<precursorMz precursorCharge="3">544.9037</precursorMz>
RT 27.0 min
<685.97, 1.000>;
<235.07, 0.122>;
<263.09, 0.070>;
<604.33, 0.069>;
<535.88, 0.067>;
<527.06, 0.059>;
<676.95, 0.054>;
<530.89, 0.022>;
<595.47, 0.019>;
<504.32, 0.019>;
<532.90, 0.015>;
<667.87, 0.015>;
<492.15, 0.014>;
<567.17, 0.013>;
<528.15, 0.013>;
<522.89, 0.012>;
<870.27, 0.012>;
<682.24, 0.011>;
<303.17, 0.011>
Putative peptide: M(+31.99)VYEAHSTDYQTR
Conf.: probable, 85%
Modifications: dioxidation on M1; Theoretical neutral mass: 1631.6886 Da; Precursor mass error: +0.4 ppm; Intensity explained: 86%; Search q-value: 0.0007; From protein: D-tagatose-1,6-bisphosphate aldolase subunit GatZ (gatZ, Q8X7H4); Residues: 252-264; Precursor neutral mass: 1631.689 Da; Order not shown by the fragments: M1-V2, E4-R13
Fragment annotation:
  235.07 a2
  263.09 b2
  527.06 a4
  530.89 y9-H2O^2
  604.33 y10^2
  676.95 y11-H2O^2
  685.97 y11^2

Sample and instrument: The sample was obtained from Escherichia coli. Recorded for this sample: method: C18 nanoLC, Orbitrap Fusion Lumos, positive mode, DDA CID. The proteins had been digested by trypsin. Fragmentation | CID. Fragment masses are of low resolution, good to about 0.5 m/z.